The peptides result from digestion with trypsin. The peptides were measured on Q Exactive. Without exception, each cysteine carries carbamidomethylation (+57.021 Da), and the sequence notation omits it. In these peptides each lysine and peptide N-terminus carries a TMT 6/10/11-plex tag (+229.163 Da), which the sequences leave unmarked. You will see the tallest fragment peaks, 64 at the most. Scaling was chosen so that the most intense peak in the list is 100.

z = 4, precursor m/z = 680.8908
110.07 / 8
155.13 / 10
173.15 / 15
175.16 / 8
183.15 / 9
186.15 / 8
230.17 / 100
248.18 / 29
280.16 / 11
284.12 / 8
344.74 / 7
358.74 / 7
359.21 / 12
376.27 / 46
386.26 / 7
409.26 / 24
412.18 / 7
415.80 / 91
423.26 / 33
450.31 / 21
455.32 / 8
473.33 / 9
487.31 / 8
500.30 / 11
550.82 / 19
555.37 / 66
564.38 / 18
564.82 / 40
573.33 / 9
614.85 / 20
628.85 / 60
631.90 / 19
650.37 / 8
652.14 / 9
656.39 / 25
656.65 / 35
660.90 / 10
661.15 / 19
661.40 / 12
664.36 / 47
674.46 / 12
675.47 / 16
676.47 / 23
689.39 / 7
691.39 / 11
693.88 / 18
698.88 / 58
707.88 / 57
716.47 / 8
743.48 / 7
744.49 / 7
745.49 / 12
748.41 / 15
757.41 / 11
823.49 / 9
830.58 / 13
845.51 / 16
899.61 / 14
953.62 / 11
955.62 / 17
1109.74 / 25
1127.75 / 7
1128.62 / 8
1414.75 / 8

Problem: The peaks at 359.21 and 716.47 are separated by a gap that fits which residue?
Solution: The interval measures 357.26 and matches lysine (K) with a TMT 6/10/11-plex tag, residue mass 357.26.

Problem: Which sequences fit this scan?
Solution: EKEPGEQASVPLS[+79.9663]PKK
How sure: secure, 99%
Not ruled out: none

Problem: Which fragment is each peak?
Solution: 230.17 -> whole tag | 284.12 -> int. EPG | 358.74 -> b2(2+) | 359.21 -> b1 | 376.27 -> y1 | 412.18 -> int. PGEQ | 415.80 -> y3(2+) | 423.26 -> b3(2+) | 450.31 -> y4-H3PO4(2+) | 455.32 -> int. PK | 487.31 -> int. KE | 500.30 -> b5(2+) | 555.37 -> y6-H3PO4(2+) | 564.82 -> b6(2+) | 628.85 -> b7(2+) | 656.39 -> parent-H3PO4(4+) | 656.65 -> parent-H3PO4(4+)+i | 664.36 -> b8(2+) | 698.88 -> b9-H2O(2+) | 707.88 -> b9(2+) | 716.47 -> b2 | 748.41 -> b10-H2O(2+) | 757.41 -> b10(2+) | 830.58 -> y3 | 845.51 -> b3 | 899.61 -> y4-H3PO4 | 1109.74 -> y6-H3PO4 | 1128.62 -> b6 | 1414.75 -> b9

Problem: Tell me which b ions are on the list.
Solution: b1, b2, b3, b5, b6, b7, b8, b9 and b10.